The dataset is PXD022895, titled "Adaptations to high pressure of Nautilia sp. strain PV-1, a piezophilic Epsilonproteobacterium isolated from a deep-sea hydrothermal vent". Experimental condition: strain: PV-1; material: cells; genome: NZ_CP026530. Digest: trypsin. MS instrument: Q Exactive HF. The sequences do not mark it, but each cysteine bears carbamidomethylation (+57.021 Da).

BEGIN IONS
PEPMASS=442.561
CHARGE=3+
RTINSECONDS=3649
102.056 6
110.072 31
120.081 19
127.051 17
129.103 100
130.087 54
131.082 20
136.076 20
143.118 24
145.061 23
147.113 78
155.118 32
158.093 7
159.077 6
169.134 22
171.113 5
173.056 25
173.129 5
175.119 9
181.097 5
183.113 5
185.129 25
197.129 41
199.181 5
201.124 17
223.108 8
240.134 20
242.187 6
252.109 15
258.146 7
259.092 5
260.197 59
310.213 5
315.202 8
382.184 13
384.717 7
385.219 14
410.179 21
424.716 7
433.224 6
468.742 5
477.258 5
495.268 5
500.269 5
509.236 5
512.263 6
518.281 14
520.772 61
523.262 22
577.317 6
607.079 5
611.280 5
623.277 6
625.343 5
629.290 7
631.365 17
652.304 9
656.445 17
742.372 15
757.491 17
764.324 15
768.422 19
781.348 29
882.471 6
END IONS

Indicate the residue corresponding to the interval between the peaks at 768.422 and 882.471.
The spacing comes out at 114.049. That corresponds to asparagine (N), residue mass 114.043.

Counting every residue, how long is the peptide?
12 residues in total.

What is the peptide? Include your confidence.
1. DGLSANHIQ(+0.98)EIK 98%

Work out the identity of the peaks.
- 102.056: E immonium
- 110.072: H immonium
- 129.103: y(1)-H2O
- 130.087: y(1)-NH3
- 145.061: a(2)
- 147.113: y(1)
- 173.056: b(2)
- 242.187: y(2)-H2O
- 258.146: a(3)
- 260.197: y(2)
- 384.717: y(6)(2+)
- 410.179: internal-SANH
- 433.224: y(7)-NH3(2+)
- 468.742: y(8)-NH3(2+)
- 477.258: y(8)(2+)
- 500.269: y(4)-H2O
- 509.236: internal-HIQ(+0.98)E
- 512.263: y(9)-NH3(2+)
- 518.281: y(4)
- 520.772: y(9)(2+)
- 577.317: y(10)(2+)
- 631.365: y(5)
- 768.422: y(6)
- 882.471: y(7)

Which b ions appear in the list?
b2.

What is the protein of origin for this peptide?
Homoserine dehydrogenase (NAMH_0468, B9L8C8, Nautilia profundicola), residues 136 to 147.